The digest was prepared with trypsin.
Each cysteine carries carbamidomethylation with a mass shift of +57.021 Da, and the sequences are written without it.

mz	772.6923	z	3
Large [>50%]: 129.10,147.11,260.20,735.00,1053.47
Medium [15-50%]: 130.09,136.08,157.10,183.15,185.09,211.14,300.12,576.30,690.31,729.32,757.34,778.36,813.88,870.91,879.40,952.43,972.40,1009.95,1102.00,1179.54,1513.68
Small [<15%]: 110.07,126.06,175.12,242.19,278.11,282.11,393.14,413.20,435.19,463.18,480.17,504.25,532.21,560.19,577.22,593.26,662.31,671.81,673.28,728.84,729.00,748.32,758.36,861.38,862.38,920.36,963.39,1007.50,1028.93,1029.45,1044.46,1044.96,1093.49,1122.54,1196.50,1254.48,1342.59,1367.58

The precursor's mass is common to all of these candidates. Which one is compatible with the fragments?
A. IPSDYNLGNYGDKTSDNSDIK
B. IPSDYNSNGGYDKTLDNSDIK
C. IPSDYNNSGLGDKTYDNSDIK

Candidate A, IPSDYNLGNYGDKTSDNSDIK. Matches (b and y ions) = 23 for A, 13 for B and 13 for C.

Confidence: confident
Ions assigned: 129.10 -> y1-H2O | 130.09 -> y1-NH3 | 136.08 -> imm Y | 147.11 -> y1 | 157.10 -> int. PS-CO | 183.15 -> a2 | 185.09 -> int. PS | 211.14 -> b2 | 242.19 -> y2-H2O | 260.20 -> y2 | 278.11 -> int. YN | 282.11 -> int. PSD-H2O | 300.12 -> int. PSD | 393.14 -> int. DYN | 413.20 -> b4 | 463.18 -> int. PSDY | 480.17 -> int. SDYN | 504.25 -> y9 2+ | 576.30 -> y5 | 671.81 -> y12 2+ | 673.28 -> b6-NH3 | 690.31 -> b6 | 728.84 -> y13 2+ | 735.00 -> y20 3+ | 757.34 -> y14 2+ | 778.36 -> y7 | 813.88 -> y15 2+ | 862.38 -> y8-NH3 | 879.40 -> y8 | 952.43 -> y17 2+ | 1007.50 -> y9 | 1009.95 -> y18 2+ | 1028.93 -> b19 2+ | 1044.46 -> y19-H2O 2+ | 1044.96 -> y19-NH3 2+ | 1053.47 -> y19 2+ | 1093.49 -> y20-NH3 2+ | 1102.00 -> y20 2+ | 1122.54 -> y10 | 1179.54 -> y11 | 1342.59 -> y12 | 1513.68 -> y14